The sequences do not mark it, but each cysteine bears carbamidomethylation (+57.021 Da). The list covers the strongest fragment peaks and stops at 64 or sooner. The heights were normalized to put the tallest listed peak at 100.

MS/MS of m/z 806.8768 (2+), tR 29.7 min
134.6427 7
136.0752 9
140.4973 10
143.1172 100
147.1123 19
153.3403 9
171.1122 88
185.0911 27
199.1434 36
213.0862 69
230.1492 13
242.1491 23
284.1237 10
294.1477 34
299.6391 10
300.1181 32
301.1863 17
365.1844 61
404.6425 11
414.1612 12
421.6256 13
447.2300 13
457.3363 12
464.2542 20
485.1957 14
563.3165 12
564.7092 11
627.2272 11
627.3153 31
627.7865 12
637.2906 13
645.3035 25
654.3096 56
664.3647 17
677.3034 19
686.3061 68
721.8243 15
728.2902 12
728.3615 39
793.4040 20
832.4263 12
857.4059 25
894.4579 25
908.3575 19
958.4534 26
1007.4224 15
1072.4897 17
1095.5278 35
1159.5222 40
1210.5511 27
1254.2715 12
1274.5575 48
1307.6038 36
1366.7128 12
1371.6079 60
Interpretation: GIAPDSNTETYVAM(+15.99)K [99%]
Modifications: oxidation on M14 | Chemical formula: C68H109N17O26S | Mass error: -3.7 ppm | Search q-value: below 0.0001 | From protein: Glucose-6-phosphate 1-dehydrogenase (zwf, A5FAH4) | Location: 315-329 | Organism: Flavobacterium johnsoniae | Measured neutral mass: 1611.739 Da
Peak assignments: a(2) 143.1172, b(2) 171.1122, internal PD 213.0862, y(12)(2+) 686.3061, y(3) 365.1844, y(12) 1371.6079, y(12)-64(2+) 654.3096, y(11) 1274.5575, y(10) 1159.5222, y(6) 728.3615, y(12)-64 1307.6038, y(10)-64 1095.5278, y(2) 294.1477, internal PDS 300.1181, y(5) 627.3153, internal PD-28 185.0911, y(11)-64 1210.5511, y(8) 958.4534, y(7) 857.4059, y(8)-64 894.4579, b(3) 242.1491, y(7)-64 793.4040, y(4) 464.2542, y(12)-18(2+) 677.3034, y(1) 147.1123, y(3)-64 301.1863, y(9) 1072.4897, y(6)-64 664.3647, y(13)(2+) 721.8243, y(2)-64 230.1492, y(4)-17 447.2300, b(7)-18 637.2906, y(5)-64 563.3165, internal PDSN 414.1612, internal APD 284.1237, imm(Y) 136.0752

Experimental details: The biological source of the sample is Flavobacterium johnsoniae UW101. Conditions of this sample: strain: UW101; extract: SDS-PAGE gel bands, trypsin digest. Protein digestion was performed with trypsin. Instrument: Orbitrap Fusion Lumos.